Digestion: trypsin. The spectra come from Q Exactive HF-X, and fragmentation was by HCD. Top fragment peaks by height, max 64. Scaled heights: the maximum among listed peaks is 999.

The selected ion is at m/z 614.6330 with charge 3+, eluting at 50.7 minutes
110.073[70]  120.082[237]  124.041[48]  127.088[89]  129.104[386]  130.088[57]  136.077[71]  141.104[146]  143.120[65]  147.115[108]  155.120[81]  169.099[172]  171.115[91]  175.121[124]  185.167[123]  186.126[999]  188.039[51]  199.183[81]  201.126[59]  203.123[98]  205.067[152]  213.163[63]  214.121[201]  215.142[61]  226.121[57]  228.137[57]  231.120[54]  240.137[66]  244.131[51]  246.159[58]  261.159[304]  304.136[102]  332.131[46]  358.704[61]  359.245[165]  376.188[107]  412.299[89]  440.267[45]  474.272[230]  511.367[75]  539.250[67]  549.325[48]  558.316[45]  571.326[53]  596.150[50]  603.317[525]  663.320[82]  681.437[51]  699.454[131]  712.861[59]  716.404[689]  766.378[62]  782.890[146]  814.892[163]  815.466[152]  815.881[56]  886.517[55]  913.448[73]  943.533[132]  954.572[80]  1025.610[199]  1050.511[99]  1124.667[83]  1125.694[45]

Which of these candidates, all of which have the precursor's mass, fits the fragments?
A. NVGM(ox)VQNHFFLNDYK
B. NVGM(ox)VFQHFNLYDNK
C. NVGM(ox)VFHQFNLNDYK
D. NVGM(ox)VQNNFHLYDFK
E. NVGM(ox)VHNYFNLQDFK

B, which is NVGM(ox)VFQHFNLYDNK. Ion types: b and y; matched: 6 for A, 11 for B, 8 for C, 5 for D and 5 for E.

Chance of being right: 99%
Peak labels:
- y1 +K, 147.115
- y2 +N, 261.159
- y3 +D, 376.188
- y4 +Y, 539.250
- y6 +NL, 766.378
- y7 +F, 913.448
- y8 +H, 1050.511
- y10++ +FQ, 663.320
- y11++ +V, 712.861
- y13++ +GM(ox), 814.892
- b2 +NV, 214.121
- y1-H2O, 129.104
- y1-NH3, 130.088
- y2-NH3, 244.131
- y13-CH4SO++, 782.890
- a2, 186.126
- VGM(ox) internal, 304.136
- imm H, 110.073
- imm F, 120.082
- imm Y, 136.077
Probable co-eluting peptide: KIAVVTSPTGAVIEDIAR/3 at m/z 614.03, with y1 175.121, y2 246.159, y3 359.245, b4 412.299, y4 474.272, b5 511.367, y5 603.317, y6 716.404, y7 815.466, y9 943.533, b10 954.572, b11 1025.610